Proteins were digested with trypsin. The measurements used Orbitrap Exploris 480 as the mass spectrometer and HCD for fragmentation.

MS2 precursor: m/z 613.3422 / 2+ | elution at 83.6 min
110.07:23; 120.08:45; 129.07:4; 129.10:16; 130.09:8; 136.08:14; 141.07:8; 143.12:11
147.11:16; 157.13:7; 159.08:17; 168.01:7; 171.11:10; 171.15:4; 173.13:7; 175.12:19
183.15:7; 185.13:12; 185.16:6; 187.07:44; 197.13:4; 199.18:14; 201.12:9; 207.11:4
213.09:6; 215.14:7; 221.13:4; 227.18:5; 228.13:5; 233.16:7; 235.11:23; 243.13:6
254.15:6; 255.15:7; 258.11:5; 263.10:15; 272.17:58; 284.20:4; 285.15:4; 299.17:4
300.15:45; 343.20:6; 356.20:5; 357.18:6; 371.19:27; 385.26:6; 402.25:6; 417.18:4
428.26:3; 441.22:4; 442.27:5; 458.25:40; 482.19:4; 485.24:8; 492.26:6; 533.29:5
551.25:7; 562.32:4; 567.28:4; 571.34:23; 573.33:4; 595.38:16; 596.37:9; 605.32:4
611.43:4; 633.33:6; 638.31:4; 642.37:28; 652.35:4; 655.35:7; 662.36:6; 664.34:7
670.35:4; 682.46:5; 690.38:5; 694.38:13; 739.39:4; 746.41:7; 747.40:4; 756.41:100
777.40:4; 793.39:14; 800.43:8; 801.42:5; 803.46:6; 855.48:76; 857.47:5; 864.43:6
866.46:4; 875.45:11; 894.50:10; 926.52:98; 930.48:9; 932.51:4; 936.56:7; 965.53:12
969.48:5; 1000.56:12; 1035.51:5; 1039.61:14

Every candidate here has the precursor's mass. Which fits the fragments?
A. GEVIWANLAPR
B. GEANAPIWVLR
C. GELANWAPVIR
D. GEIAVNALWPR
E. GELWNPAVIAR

D fits best. Matched b and y ions per candidate: 4 for A, 4 for B, 8 for C, 12 for D and 5 for E.

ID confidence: high, 99%
Peak assignments:
y1	175.12
y2	272.17
y3	458.25
y4	571.34
y5	642.37
y6	756.41
y7	855.48
y8	926.52
y9	1039.61
b2	187.07
b3	300.15
b4	371.19
y2-NH3	255.15
y3-NH3	441.22
y6-NH3	739.39
b6-NH3	567.28
b7-NH3	638.31
a2	159.08
a4	343.20
internal AV-CO	143.12
internal IA-CO	157.13
internal AV	171.11
internal IA	185.13
internal EI-CO	215.14
internal EI	243.13
internal IAV	284.20
internal AVN	285.15
internal NAL	299.17
internal AVNA	356.20